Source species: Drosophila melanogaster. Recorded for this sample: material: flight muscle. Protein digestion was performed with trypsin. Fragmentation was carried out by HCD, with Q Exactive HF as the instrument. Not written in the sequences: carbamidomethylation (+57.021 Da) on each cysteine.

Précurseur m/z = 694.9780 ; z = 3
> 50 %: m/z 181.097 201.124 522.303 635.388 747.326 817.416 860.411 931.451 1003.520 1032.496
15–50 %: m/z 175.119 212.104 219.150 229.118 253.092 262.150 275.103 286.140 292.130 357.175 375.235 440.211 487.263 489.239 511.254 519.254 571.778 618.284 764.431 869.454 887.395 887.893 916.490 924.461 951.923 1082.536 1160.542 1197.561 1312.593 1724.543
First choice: YQQVDHDDGTCELFISR
Estimated probability: 99%
Alternative assignments: nothing close
Modified residues: only the fixed ones
Monoisotopic mass: 2081.9113 Da
Precursor error: +0.4 ppm
Share of listed intensity explained: 38%
Cleavages seen: 12 of 16
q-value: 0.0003
Neutral mass: 2081.912 Da
Order not shown by the fragments: Y1-Q2, Q3-V4, D5-H6, G9-T10
Peak assignments:
y1: 175.119
y2: 262.150
y3: 375.235
y4: 522.303
y5: 635.388
y6: 764.431
y7: 924.461
y9: 1082.536
y10: 1197.561
y11: 1312.593
b2: 292.130
b4: 519.254
y15-H2O 2+: 887.395
y15-NH3 2+: 887.893
y16-NH3 2+: 951.923
b2-NH3: 275.103